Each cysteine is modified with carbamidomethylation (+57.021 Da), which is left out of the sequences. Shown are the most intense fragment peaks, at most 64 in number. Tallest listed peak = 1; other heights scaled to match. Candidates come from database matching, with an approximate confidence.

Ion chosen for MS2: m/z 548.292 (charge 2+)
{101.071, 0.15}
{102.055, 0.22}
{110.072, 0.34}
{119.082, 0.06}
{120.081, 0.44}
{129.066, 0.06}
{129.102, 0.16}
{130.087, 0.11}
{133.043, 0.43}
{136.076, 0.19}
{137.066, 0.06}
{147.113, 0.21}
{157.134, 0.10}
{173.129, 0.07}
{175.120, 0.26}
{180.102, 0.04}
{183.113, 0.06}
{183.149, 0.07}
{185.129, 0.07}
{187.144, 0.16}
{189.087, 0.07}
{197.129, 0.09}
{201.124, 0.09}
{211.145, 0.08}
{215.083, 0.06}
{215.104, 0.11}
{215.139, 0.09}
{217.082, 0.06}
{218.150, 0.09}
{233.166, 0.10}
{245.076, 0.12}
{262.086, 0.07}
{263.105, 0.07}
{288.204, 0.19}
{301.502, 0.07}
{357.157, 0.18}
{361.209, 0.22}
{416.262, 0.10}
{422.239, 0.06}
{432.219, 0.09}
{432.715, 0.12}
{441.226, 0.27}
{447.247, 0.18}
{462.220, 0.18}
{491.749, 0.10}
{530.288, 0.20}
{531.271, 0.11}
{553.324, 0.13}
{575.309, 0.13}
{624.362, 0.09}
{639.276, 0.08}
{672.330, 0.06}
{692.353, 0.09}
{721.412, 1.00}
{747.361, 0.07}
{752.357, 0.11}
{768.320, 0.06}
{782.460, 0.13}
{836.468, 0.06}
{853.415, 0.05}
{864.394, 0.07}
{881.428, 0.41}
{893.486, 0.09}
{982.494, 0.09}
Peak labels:
175.12 → y1
416.26 → y3
553.32 → y4
624.36 → y5
721.41 → y6
361.21 → y6^2+
441.23 → y7^2+
982.49 → y8
491.75 → y8^2+
215.14 → b2
432.72 → y7-NH3^2+
197.13 → b2-H2O
357.16 → b3-H2O
187.14 → a2
101.07 → Imm-Q
110.07 → Imm-H
133.04 → Imm-C(cam)
Hits:
1. LTCPAHLQR, probability 99%
PTMs: only the fixed ones
Chemical formula: C46H78N16O13S
Calculated monoisotopic mass: 1094.5655 Da
Matched intensity: 42%
Source protein: Glycine N-acyltransferase-like protein (LOC107049269, A0A8V0ZMQ6)
Location: 4-12
Taxon: Gallus gallus
Neutral mass: 1094.569 Da

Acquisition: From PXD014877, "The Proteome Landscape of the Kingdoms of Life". Sample conditions: organism: Gallus gallus; fraction: high-pH fraction 7. Enzyme used for proteolysis: trypsin. Spectra were recorded on Q Exactive using HCD fragmentation.